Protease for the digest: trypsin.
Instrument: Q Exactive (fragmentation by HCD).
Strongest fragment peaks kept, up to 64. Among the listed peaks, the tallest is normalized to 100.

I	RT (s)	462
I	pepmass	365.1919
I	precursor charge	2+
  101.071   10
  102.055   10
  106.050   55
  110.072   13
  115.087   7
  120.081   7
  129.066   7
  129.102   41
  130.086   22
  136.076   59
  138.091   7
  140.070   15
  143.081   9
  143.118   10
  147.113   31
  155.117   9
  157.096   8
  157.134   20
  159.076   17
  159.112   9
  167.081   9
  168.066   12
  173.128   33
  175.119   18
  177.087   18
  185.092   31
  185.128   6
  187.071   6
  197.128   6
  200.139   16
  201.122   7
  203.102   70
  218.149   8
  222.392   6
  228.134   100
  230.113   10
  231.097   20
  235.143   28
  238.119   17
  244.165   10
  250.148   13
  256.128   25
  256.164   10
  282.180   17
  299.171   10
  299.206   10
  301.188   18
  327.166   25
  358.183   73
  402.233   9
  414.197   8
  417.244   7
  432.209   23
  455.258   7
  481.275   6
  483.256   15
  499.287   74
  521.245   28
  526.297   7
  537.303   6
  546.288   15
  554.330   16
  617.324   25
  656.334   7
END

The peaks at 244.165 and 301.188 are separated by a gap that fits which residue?
The difference is 57.023, which corresponds to glycine (G), residue mass 57.021.

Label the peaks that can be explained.
102.055: imm. E, 129.102: y(1)-H2O, 130.086: y(1)-NH3, 147.113: y(1), 203.102: a(2), 231.097: b(2), 238.119: int. PTG-H2O, 244.165: y(2), 250.148: y(5)^2, 256.128: int. PTG, 301.188: y(3), 402.233: y(4), 481.275: y(5)-H2O, 499.287: y(5)

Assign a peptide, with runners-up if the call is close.
#1 TEPTGPK - very high

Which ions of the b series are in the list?
b2.

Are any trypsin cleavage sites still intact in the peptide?
None.

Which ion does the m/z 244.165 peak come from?
m/z: 244.165 | Ion: y(2) | Description: the last 2 residues (PK), charge 1+